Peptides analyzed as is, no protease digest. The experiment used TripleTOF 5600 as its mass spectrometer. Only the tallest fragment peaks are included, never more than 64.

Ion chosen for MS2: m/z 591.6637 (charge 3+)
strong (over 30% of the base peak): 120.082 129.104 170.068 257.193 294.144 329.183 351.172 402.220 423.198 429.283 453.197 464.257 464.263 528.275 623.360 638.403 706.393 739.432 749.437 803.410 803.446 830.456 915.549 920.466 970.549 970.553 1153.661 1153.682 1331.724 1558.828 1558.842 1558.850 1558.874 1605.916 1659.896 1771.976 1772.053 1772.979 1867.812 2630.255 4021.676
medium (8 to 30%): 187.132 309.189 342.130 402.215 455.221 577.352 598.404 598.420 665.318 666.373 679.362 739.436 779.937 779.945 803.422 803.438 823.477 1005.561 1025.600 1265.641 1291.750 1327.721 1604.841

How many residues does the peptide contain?
It has 16 residues.

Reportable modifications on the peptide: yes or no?
The answer is yes: oxidation on M16.

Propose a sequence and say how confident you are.
- ITNIAKTIDPELLGKM(+15.99), probability 0.99

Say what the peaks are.
294.144 [y2] | 329.183 [b3] | 342.130 [DPE internal] | 351.172 [y3] | 402.220 [y7(2+)] | 464.257 [y4] | 666.373 [y12(2+)] | 706.393 [y6] | 739.436 [y7-64] | 779.937 [y14(2+)] | 803.438 [y7] | 830.456 [y15(2+)] | 970.553 [b9] | 1291.750 [b12-18] | 1331.724 [y12] | 1558.850 [y14] | 1659.896 [y15] | 1772.979 [p]

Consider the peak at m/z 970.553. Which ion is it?
m/z 970.553 corresponds to b9, i.e. the first 9 residues (ITNIAKTID), charge 1+.

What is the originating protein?
N-acetylglucosamine-6-sulfatase (GNS, P15586), residues 488 to 503.

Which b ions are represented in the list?
b3 and b9.